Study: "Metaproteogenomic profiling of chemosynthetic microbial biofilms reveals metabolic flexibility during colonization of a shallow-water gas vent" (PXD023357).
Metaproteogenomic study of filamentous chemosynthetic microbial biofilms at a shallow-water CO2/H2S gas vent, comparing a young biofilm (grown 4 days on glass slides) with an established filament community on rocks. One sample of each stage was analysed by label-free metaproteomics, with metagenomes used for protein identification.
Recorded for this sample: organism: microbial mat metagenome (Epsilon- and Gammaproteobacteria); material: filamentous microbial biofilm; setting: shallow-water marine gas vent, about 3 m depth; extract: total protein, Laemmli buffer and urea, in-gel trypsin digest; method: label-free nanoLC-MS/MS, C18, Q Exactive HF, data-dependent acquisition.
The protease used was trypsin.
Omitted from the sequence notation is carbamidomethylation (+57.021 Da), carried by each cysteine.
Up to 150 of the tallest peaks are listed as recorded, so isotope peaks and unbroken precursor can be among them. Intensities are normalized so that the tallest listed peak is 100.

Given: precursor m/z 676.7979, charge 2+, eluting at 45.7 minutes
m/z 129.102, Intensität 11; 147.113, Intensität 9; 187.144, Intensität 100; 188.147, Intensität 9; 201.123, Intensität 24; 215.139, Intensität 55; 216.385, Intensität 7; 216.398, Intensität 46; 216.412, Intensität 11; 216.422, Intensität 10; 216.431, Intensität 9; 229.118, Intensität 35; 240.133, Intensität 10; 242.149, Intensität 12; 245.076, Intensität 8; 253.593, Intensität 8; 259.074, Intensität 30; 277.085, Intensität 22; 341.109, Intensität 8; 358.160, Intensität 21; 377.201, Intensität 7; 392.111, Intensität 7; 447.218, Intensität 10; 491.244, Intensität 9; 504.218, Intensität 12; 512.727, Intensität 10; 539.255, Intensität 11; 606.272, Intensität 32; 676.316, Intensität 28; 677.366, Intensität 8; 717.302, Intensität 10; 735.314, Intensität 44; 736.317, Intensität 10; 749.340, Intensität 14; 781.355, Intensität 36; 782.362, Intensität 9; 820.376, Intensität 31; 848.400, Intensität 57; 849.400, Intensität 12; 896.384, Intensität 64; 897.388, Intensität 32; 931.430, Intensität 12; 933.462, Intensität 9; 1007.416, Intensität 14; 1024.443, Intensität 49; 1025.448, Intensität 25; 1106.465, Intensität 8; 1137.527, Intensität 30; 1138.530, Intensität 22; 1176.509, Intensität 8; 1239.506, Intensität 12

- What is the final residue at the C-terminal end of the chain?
  K = lysine.

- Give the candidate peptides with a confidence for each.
    LDEM(ox)LEDNTEK, 99%

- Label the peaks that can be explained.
  129.102 is y1-H2O, 147.113 is y1, 201.123 is a2, 229.118 is b2, 358.160 is b3, 377.201 is y3, 392.111 is int(DEM(ox)), 491.244 is y4, 606.272 is y5, 717.302 is y6-H2O, 735.314 is y6, 736.317 is y6+i, 848.400 is y7, 849.400 is y7+i, 931.430 is y8-CH4SO, 1106.465 is y9-H2O, 1239.506 is y10

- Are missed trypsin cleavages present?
  No, none.

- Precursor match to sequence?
  Error in ppm: -0.1 (calculated m/z 676.7979).

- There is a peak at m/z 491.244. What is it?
  The ion observed at m/z 491.244 is y4. It represents the last 4 residues (NTEK), charge 1+.